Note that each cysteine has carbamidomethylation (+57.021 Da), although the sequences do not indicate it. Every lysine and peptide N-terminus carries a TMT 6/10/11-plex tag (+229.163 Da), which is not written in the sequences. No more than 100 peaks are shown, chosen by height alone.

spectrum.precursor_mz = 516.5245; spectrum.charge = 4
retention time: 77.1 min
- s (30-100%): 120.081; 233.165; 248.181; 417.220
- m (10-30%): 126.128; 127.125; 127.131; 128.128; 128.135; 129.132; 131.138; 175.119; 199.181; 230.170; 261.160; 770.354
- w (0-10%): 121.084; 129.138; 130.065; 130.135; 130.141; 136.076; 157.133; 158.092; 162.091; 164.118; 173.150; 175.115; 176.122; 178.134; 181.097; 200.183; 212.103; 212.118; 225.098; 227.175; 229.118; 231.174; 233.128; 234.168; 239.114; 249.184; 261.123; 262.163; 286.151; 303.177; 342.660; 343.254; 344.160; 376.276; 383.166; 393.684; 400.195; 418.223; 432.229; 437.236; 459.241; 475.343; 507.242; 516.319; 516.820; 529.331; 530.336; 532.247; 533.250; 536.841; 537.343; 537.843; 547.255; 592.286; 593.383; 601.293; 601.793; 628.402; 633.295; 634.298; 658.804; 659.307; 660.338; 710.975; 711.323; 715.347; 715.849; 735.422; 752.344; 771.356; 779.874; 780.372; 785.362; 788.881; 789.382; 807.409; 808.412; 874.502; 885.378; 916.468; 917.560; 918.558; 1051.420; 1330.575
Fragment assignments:
120.081 imm(F)
121.084 imm(F) M+1
126.128 reporter
127.125 reporter
127.131 reporter
128.128 reporter
128.135 reporter
129.132 reporter
129.138 reporter
130.135 reporter
130.141 reporter
131.138 reporter
158.092 y1-NH3
175.119 y1
176.122 y1 M+1
229.118 internal ID
230.170 cleaved tag
231.174 cleaved tag M+1
233.165 internal LF-CO
234.168 internal LF-CO M+1
239.114 internal HT
261.160 internal LF
262.163 internal LF M+1
286.151 y2-NH3
303.177 y2
343.254 b1
400.195 y3-NH3
417.220 y3
418.223 y3 M+1
532.247 y4
533.250 y4 M+1
633.295 y5
634.298 y5 M+1
752.344 y6-H2O
770.354 y6
771.356 y6 M+1
885.378 y7
1330.575 y11-NH3
Candidate: ILFIFIDSDHTDNQR
P(correct): 0.90
Modified residues: only the fixed ones | Monoisotopic mass: 2062.0686 Da | Share of listed intensity explained: 67% | Bonds covered: 8 of 14 | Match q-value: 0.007 | From protein: Protein disulfide-isomerase (P4hb, P09103) | Residues: 288-302 | Protein's organism: Mus musculus | Neutral mass: 2062.069 Da | Stretches of unproven order: L2-S8

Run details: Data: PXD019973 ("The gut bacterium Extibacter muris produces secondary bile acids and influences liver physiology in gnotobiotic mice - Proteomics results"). Sampled organism(s): Mus musculus. The sample: material: liver. Protease for the digest: trypsin. Measured on Q Exactive HF.